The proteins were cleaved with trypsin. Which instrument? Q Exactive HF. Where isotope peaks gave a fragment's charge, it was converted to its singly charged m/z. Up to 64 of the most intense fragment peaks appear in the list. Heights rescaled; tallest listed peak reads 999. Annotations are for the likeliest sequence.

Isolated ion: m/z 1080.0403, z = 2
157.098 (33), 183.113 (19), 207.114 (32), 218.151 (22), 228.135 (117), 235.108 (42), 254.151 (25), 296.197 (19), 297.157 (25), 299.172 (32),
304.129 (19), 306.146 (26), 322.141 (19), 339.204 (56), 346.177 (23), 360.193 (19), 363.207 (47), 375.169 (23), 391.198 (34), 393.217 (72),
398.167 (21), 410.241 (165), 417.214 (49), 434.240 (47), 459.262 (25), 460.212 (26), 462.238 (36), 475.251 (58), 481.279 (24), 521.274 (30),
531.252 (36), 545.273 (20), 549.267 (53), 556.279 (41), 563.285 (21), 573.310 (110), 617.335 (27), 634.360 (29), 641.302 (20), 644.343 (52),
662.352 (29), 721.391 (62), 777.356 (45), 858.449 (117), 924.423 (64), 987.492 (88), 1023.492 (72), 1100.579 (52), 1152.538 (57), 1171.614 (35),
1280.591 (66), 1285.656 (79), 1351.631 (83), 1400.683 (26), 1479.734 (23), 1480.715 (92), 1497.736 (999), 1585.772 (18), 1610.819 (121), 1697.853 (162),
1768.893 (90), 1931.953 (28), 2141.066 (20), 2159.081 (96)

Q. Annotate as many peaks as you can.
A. y2 +AK = 218.15 | y4 +EQ = 475.25 | y6 +FV = 721.39 | y7 +H = 858.45 | y8 +E = 987.49 | y9 +I = 1100.58 | y10 +A = 1171.61 | y11 +N = 1285.66 | y12 +D = 1400.68 | y13 +P = 1497.74 | y14 +L = 1610.82 | y15 +S = 1697.85 | y16 +A = 1768.89 | y17 +Y = 1931.95 | b2 +GV = 157.10 | b3 +A = 228.14 | b4 +Y = 391.20 | b5 +A = 462.24 | b6 +S = 549.27 | b7 +L = 662.35 | b15 = 1585.77 | y13-H2O = 1479.73 | y13-NH3 = 1480.72 | b6-H2O = 531.25 | b7-H2O = 644.34 | a5 = 434.24 | a6 = 521.27 | a7 = 634.36 | parent = 2159.08 | int AY-CO = 207.11 | int AY = 235.11 | int NAI = 299.17 | int YAS-H2O = 304.13 | int AYA = 306.15 | int YAS = 322.14 | int PDNA = 398.17

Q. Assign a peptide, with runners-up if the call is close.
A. GVAYASLPDNAIEHFVEQAK
Certainty: secure

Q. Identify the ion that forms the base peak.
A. The ion y13 gives the peak at m/z 1497.736; it corresponds to the last 13 residues (PDNAIEHFVEQAK), charge 1+.

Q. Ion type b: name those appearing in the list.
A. b2, b3, b4, b5, b6, b7 and b15.